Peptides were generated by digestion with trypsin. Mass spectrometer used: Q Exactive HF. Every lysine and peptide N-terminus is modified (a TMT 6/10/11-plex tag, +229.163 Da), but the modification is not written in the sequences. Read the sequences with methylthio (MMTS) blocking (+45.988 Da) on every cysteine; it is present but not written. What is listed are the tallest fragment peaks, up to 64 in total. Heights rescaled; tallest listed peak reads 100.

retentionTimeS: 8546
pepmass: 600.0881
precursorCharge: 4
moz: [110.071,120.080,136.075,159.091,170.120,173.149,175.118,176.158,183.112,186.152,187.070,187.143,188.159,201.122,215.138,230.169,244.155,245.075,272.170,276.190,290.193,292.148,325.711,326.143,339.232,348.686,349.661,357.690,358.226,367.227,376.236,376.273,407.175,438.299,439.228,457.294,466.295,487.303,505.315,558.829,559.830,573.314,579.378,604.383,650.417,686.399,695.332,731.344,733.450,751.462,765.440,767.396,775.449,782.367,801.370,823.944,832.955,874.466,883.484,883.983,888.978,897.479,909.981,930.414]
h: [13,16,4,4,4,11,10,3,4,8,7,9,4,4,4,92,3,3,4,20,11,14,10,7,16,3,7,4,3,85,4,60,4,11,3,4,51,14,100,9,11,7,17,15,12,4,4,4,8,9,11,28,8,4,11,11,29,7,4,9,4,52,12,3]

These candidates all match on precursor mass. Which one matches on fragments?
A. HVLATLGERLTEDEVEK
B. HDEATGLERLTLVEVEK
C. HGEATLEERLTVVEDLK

A, that is, HVLATLGERLTEDEVEK.

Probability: 99%
Peak annotations: 110.07 (H immonium) | 187.07 (GE internal) | 187.14 (TL-CO internal) | 215.14 (TL internal) | 230.17 (intact tag) | 244.16 (y2-H2O²⁺) | 245.08 (ED internal) | 290.19 (b3²⁺) | 325.71 (b4²⁺) | 339.23 (a1) | 367.23 (b1) | 376.24 (b5²⁺) | 376.27 (y1) | 438.30 (a2) | 466.30 (b2) | 487.30 (y2-H2O) | 505.32 (y2) | 579.38 (b3) | 604.38 (y3) | 650.42 (b4) | 733.45 (b5-H2O) | 751.46 (b5) | 767.40 (y11²⁺) | 775.45 (b12²⁺) | 823.94 (y12²⁺) | 832.96 (b13²⁺) | 874.47 (y13²⁺) | 897.48 (b14²⁺) | 909.98 (y14²⁺)